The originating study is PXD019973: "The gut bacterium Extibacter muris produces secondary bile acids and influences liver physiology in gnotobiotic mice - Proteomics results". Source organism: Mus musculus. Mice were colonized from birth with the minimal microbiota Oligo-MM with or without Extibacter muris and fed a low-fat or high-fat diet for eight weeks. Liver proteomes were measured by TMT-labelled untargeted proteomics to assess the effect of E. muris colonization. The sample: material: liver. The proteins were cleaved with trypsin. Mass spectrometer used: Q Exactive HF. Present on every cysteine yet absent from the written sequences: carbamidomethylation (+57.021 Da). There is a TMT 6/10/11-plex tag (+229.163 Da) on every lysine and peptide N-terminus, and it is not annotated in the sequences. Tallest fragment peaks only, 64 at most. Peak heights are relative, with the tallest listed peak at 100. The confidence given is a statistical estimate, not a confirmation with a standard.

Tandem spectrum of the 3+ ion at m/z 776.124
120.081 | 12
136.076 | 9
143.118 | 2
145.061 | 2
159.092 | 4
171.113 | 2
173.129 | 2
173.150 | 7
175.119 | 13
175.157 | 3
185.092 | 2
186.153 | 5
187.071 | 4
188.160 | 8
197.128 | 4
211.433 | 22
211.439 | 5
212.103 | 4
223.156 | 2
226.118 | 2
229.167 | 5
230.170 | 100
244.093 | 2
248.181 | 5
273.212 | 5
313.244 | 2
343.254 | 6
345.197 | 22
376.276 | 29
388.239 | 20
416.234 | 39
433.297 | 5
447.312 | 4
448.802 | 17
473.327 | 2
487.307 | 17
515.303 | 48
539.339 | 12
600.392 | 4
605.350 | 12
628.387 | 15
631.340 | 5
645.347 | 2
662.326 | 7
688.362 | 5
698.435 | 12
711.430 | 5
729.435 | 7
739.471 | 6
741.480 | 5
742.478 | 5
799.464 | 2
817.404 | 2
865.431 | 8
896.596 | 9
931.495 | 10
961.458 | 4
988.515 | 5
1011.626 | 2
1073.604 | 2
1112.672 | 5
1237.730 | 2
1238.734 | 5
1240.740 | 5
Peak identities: 376.276 -> y1 +K; 539.339 -> y2 +Y; 896.596 -> y3 +K; 448.802 -> y3(2+); 1011.626 -> y4 +D; 1112.672 -> y5 +T; 698.435 -> y8(2+) +GLL; 799.464 -> y10(2+) +SN[Deamidated]; 345.197 -> b1 +D; 416.234 -> b2 +A; 515.303 -> b3 +V; 628.387 -> b4 +I; 729.435 -> b5 +T; 931.495 -> b7 +SN[Deamidated]; 988.515 -> b8 +G; 711.430 -> b5-H2O; 388.239 -> a2; 487.307 -> a3; 600.392 -> a4; 143.118 -> int(AV-CO); 171.113 -> int(AV); 136.076 -> Y immonium; 230.170 -> tag ion
Candidate: DAVITSN[Deamidated]GLLTDKYK (prob. 98%)
Elemental formula: C96[13C]12H179N20[15N]3O32; Monoisotopic mass: 2325.3400 Da; Matched intensity: 65%; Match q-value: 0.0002; Source protein: Alpha-aminoadipic semialdehyde synthase, mitochondrial (Aass, Q99K67); Order taken from the database: S6-N7